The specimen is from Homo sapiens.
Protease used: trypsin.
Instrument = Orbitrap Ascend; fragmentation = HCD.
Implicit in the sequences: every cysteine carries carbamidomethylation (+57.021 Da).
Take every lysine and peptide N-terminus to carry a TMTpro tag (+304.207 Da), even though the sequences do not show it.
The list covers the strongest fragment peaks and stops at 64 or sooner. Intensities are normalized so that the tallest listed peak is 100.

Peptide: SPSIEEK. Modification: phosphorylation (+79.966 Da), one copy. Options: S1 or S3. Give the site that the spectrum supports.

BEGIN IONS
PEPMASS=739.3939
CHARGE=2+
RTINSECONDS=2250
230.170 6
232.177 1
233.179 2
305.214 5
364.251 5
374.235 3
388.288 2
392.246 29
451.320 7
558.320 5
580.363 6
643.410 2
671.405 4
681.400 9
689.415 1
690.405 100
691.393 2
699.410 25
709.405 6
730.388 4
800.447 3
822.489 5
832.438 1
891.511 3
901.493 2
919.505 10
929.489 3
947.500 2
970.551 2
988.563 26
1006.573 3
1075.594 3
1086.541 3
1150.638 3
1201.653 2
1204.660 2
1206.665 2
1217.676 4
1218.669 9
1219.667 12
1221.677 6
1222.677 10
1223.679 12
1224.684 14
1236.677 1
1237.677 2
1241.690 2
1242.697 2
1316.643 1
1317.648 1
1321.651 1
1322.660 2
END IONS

Judged by b1+ at 392.246 and y6+ at 1086.541, the fit is to S3 and not to S1. S3 bears the modification, and the peptide is SPS[Phospho]IEEK.

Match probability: 98%
Fragment ions: 305.214: intact tag | 364.251: a1+ | 392.246: b1+ | 451.320: y1+ | 558.320: b3-H3PO4+ | 580.363: y2+ | 671.405: b4-H3PO4+ | 690.405: precursor-H3PO4++ | 691.393: y3-H2O+ | 709.405: y3+ | 730.388: precursor-H2O++ | 800.447: b5-H3PO4+ | 822.489: y4+ | 891.511: y5-H3PO4+ | 929.489: b6-H3PO4+ | 988.563: y6-H3PO4+ | 1086.541: y6+